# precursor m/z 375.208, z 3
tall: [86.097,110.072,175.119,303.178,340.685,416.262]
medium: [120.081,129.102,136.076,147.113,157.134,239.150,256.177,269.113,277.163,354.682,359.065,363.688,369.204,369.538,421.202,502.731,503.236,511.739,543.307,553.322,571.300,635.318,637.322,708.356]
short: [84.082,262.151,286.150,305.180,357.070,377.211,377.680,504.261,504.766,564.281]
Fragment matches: 175.119 (y1) | 303.178 (y2) | 416.262 (y3) | 553.322 (y4) | 277.163 (y4 2+) | 256.177 (b2) | 571.300 (b4) | 286.150 (b4 2+) | 708.356 (b5) | 354.682 (b5 2+) | 504.261 (y7-NH3 2+) | 239.150 (b2-NH3) | 543.307 (a4) | 369.204 (prec-H2O 3+) | 369.538 (prec-NH3 3+) | 86.097 (immonium L/I) | 110.072 (immonium H) | 504.766 (y7-NH3 2+ 13C)
Sequence: VRWEHIQR
Certainty: high, 99%
Elemental formula: C50H78N18O12
Monoisotopic mass: 1122.6047 Da
Bond coverage: 5 of 7
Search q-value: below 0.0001
Protein match: Photosynthetic apparatus regulatory protein RegA (Pden_2781, A1B5S1)

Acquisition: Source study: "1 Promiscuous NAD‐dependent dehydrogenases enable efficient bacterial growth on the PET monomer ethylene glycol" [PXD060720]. The sample under study is from Paracoccus denitrificans SD1. Conditions of this sample: material: cells. Digestion: trypsin. Instrument and fragmentation method: Orbitrap Exploris 480, HCD.